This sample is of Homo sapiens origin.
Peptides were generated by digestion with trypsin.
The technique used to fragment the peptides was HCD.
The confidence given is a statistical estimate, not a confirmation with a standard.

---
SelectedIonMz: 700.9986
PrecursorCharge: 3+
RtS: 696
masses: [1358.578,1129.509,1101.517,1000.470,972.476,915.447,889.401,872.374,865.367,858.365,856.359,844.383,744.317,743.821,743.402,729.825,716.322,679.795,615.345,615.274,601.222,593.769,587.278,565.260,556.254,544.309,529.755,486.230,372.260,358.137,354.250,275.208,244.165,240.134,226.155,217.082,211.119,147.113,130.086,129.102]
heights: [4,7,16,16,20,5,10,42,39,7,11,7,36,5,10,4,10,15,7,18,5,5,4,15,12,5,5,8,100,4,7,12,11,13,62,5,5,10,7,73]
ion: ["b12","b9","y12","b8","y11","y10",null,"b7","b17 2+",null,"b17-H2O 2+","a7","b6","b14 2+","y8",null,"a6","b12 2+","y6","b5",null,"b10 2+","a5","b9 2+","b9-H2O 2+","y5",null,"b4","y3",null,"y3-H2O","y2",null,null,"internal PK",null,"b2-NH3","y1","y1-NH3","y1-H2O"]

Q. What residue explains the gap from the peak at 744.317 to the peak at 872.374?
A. The gap amounts to 128.057; the matching residue is glutamine (Q) at residue mass 128.059.

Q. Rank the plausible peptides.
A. AREEEEQKEGGDGAAGDPKK (very high)

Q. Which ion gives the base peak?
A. m/z 372.260 is assigned as y3, that is, the last 3 residues (PKK), charge 1+.

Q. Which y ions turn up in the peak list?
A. y1, y2, y3, y5, y6, y8, y10, y11 and y12.

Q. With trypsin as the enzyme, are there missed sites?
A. Total missed: 3 (after R2, K8 and K19).

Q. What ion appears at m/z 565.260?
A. The m/z 565.260 peak is b9 2+, meaning the first 9 residues (AREEEEQKE), charge 2+.